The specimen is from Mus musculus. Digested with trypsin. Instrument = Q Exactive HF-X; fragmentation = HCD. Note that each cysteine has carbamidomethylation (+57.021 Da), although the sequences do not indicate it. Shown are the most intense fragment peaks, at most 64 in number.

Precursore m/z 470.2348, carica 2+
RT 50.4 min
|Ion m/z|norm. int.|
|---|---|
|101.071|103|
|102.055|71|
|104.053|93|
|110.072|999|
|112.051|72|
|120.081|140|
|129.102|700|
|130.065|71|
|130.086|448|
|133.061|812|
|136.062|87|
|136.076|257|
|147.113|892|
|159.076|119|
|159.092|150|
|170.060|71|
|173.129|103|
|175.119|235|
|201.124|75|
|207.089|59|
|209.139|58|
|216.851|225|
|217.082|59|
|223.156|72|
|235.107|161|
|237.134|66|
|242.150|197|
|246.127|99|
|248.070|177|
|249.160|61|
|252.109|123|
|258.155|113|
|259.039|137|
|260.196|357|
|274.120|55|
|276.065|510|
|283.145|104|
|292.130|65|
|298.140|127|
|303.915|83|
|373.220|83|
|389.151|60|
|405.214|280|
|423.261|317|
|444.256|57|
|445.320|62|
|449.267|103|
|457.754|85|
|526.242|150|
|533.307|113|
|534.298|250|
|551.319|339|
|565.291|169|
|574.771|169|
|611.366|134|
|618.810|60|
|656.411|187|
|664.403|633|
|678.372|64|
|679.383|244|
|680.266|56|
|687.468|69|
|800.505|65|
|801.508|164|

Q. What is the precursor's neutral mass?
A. Taking the proton mass 1.00728 off the m/z and then multiplying by 2 gives 938.455 Da.

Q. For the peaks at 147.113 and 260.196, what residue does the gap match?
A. A residue mass of 113.084, that of leucine or isoleucine (L/I), matches the observed gap of 113.083.

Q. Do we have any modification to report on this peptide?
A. Nope.

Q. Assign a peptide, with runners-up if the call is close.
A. DCIQYIK - 0.98

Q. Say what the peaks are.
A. 147.113 y1 | 260.196 y2 | 423.261 y3 | 551.319 y4 | 664.403 y5 | 276.065 b2 | 389.151 b3 | 680.266 b5 | 129.102 y1-H2O | 130.086 y1-NH3 | 533.307 y4-H2O | 534.298 y4-NH3 | 248.070 a2 | 405.214 int IQY | 101.071 imm Q | 136.076 imm Y

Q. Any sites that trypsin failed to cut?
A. Count: 0.

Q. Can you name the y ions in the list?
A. y1, y2, y3, y4 and y5.

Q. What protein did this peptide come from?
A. Structural maintenance of chromosomes protein 1A (Smc1a, Q9CU62), residues 555 to 561; number of other genes with the same peptide: 1.